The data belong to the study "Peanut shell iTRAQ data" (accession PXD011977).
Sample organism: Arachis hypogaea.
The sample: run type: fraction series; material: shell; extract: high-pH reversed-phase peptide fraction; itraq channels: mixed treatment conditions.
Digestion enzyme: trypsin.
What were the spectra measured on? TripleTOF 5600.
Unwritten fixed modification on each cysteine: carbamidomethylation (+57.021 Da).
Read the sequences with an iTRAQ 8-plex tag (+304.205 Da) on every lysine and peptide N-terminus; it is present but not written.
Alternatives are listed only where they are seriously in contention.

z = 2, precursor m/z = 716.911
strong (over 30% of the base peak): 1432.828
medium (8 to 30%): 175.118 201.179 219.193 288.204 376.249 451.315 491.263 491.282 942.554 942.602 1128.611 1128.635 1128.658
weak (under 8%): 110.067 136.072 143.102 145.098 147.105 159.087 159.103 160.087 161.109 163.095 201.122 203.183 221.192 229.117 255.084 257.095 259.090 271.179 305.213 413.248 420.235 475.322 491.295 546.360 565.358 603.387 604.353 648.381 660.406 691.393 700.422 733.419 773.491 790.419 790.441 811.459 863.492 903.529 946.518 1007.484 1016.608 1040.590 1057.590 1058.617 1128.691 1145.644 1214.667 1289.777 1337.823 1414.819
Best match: ADIEGLIEIR - 0.99
PTMs: only the fixed ones | Elemental formula: C56[13C]7H109N16[15N]O20 | Matched intensity: 42% | Bond coverage: 8 of 9
Marked peaks: y1 175.118, y2 288.204, y6 700.422, y8 942.554, y9 1057.590, b1 376.249, b2 491.282, b3 604.353, b5 790.419, b7 1016.608, b8 1145.644, y2-NH3 271.179, y7-H2O 811.459, precursor 1432.828, tag ion 305.213